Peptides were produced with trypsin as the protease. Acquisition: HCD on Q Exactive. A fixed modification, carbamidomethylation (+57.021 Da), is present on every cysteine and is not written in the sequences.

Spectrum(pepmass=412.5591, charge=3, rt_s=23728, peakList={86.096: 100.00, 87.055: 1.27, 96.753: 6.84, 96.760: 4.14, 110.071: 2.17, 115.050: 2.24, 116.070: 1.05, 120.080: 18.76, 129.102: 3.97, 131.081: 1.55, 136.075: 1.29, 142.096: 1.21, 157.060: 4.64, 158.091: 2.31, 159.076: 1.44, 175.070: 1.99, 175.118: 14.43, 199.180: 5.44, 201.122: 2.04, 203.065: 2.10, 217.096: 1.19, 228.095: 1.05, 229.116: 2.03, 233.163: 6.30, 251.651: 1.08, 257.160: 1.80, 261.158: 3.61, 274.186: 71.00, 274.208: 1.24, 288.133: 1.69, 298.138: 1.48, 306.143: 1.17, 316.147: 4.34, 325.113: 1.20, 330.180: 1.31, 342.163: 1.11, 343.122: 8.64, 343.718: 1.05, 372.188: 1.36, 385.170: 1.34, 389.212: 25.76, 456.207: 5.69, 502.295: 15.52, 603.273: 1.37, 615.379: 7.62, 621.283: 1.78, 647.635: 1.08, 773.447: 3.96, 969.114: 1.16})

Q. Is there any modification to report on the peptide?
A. No, none.

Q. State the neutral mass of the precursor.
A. The value is 1234.655 Da, the product of (m/z − 1.00728) and 3.

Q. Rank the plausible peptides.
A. SDLFSALIDVR, probability 99%

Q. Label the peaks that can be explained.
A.
86.096,imm L/I
120.080,imm F
131.081,internal-SA-CO
158.091,y1-NH3
159.076,internal-SA
175.070,a2
175.118,y1
201.122,internal-DL-CO
203.065,b2
229.116,internal-DL
233.163,internal-LF-CO
251.651,y4²⁺
257.160,y2-NH3
261.158,internal-LF
274.186,y2
288.133,internal-FSA-H2O
298.138,b3-H2O
306.143,internal-FSA
316.147,b3
372.188,y3-NH3
389.212,y3
502.295,y4
603.273,b6-H2O
615.379,y5
621.283,b6
773.447,y7

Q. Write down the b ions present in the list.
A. b2, b3 and b6.

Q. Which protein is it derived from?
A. Disks large-like protein 1 (TrispH2_000924, A0ACD6BAH5), residues 104 to 114.